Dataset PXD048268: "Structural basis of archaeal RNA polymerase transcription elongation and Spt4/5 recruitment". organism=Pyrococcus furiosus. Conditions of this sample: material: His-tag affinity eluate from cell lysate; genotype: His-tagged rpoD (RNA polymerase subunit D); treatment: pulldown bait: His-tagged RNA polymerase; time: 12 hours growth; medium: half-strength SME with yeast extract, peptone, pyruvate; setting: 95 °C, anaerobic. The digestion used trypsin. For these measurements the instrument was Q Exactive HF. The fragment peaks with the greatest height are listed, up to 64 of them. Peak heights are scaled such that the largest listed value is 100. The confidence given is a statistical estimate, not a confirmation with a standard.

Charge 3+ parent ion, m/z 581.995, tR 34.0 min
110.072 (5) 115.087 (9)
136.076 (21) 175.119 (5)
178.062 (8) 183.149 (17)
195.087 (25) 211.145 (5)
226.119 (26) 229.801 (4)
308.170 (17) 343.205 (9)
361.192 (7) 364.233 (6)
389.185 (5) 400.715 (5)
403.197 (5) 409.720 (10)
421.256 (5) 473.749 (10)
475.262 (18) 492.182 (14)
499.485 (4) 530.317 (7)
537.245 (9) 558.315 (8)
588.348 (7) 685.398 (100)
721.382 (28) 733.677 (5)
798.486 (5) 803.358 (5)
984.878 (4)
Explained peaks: y1 175.12, y4 475.26, y5 588.35, y6 685.40, y6(2+) 343.21, y7 798.49, b2 195.09, b3 308.17, b4 421.26, b5 558.32, b6 721.38, b6(2+) 361.19, b7(2+) 409.72, b8(2+) 473.75, b7-H2O(2+) 400.72, a5 530.32, int(IP-CO) 183.15, int(IP) 211.15, int(PQ) 226.12, int(HLL) 364.23, int(YPQ) 389.19, imm H 110.07, imm Y 136.08
Peptide candidates:
- GHLLHYPQIPLVNSR	confident
Mods: none | Formula: C80H126N24O20 | Bonds covered: 11 of 14 | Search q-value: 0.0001 | Species: Pyrococcus furiosus | Precursor neutral mass: 1742.963 Da | Stretches of unproven order: G1-H2, V12-S14